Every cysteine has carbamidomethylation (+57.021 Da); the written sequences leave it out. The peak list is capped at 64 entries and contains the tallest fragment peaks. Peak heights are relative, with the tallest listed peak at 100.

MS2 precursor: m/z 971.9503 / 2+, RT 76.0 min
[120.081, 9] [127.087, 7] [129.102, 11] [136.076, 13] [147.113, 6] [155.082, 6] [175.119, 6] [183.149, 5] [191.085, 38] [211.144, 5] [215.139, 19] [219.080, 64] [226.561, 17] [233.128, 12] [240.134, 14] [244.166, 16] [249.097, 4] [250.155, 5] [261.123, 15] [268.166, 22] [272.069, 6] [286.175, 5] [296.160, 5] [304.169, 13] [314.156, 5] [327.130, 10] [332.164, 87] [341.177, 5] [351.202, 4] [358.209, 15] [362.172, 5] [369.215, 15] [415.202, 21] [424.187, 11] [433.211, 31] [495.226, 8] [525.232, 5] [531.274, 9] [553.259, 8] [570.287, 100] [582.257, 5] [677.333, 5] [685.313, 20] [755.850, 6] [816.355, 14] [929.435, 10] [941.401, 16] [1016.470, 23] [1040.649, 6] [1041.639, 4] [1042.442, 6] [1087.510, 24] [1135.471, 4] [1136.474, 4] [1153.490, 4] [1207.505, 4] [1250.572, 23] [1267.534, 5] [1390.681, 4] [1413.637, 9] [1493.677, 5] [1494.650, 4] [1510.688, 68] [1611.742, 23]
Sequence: M(ox)AITPYYASLMDPDNPK
Posterior probability: 99%
Mods: oxidation on M1; Chemical formula: C86H131N19O28S2; Intensity explained: 82%; Species: Fervidobacterium pennivorans; Residues whose order the peaks leave open: M1-A2, P13-D14
Ions assigned: y1-H2O 129.102; imm. Y 136.076; y1 147.113; b2-CH4SO 155.082; a2 191.085; internal IT 215.139; b2 219.080; internal PY-CO 233.128; y2 244.166; internal PY 261.123; b3-CH4SO 268.166; internal AIT 286.175; a3 304.169; b3-H2O 314.156; internal PDN 327.130; b3 332.164; y3 358.209; internal TPY 362.172; b4-CH4SO 369.215; b4-H2O 415.202; internal PYY 424.187; b4 433.211; internal PYYA 495.226; internal TPYY 525.232; y5-NH3 553.259; y5 570.287; internal PYYAS 582.257; y6 685.313; y13²⁺ 755.850; y7 816.355; y8 929.435; y9 1016.470; y10 1087.510; y11 1250.572; y12 1413.637; y13 1510.688; y14 1611.742

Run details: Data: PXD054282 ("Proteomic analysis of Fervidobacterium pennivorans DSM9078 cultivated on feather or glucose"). Sample: Fervidobacterium pennivorans DSM 9078. Sample conditions: strain: DSM 9078; genome: CP003260. The protein sample was treated with trypsin for digestion. Instrument = Orbitrap Exploris 480.